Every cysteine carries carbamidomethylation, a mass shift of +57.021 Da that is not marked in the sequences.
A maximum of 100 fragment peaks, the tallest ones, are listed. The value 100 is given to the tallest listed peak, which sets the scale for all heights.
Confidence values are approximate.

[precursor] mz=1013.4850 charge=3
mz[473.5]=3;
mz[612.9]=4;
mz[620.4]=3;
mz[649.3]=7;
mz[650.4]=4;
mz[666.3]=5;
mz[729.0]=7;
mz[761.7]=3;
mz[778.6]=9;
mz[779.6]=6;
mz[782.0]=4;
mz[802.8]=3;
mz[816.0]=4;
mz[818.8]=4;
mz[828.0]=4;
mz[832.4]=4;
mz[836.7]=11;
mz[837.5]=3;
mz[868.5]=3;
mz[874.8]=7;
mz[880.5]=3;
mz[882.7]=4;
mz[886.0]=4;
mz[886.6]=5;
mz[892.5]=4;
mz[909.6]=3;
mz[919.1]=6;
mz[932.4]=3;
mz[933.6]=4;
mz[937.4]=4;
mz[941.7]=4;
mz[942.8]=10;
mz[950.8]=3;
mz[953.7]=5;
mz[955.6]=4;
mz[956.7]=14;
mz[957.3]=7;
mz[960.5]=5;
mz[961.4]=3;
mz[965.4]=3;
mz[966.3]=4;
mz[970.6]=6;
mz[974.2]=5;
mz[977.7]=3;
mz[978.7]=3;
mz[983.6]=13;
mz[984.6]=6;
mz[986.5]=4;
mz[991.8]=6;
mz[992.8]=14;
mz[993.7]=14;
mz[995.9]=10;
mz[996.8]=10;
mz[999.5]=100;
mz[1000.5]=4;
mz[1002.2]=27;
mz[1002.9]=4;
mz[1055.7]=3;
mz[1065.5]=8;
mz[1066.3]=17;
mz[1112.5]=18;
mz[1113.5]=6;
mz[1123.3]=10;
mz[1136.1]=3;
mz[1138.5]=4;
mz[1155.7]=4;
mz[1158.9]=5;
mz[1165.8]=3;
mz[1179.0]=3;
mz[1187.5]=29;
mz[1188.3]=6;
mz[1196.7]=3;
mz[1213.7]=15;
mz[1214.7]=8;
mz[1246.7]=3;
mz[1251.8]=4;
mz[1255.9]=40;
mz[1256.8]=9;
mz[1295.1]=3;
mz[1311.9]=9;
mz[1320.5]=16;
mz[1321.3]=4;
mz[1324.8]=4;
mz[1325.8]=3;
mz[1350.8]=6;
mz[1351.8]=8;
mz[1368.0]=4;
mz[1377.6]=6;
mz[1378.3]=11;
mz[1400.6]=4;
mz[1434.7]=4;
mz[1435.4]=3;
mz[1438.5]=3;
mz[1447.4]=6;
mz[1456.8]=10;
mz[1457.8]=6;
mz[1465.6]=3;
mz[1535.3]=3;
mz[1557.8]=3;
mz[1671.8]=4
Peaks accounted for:
620.4 y5
666.3 b5
729.0 y14 2+
778.6 y7
836.7 y16 2+
886.0 y17 2+
892.5 b8-NH3
909.6 b8
942.8 y18 2+
956.7 y27 3+
983.6 b18-H2O 2+
992.8 b18 2+
1055.7 y10
1065.5 y20 2+
1112.5 y11
1113.5 y11 iso1
1123.3 y21 2+
1155.7 b10
1187.5 y23 2+
1213.7 y12
1214.7 y12 iso1
1255.9 y24 2+
1320.5 y25 2+
1350.8 b12-NH3
1456.8 y14
1457.8 y14 iso1
1557.8 y15
1671.8 y16
Likeliest peptide: [Carbamyl]-KIDEHGADVFLVNTGWTGGGYGTGERMK
ID confidence: 65%
Alternatives: K[Carbamyl]IDEHGADVFLVNTGWTGGGYGTGERMK, 20%; other, 15%
The peaks do not settle the modification site.
Protein match: Phosphoenolpyruvate carboxykinase (ATP) (pckA, P54418)

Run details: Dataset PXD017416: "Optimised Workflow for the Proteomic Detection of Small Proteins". The analysed material came from Bacillus subtilis subsp. subtilis str. 168. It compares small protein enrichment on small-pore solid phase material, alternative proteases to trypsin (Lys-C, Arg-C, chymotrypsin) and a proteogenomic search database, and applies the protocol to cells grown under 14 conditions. The sample: strain: 168 trp+; material: cells; extract: Lys-C digest; method: LTQ Orbitrap Elite, CID. Enzyme: trypsin. Fragmentation method: CID. MS2 resolution: low (0.5 m/z tolerance).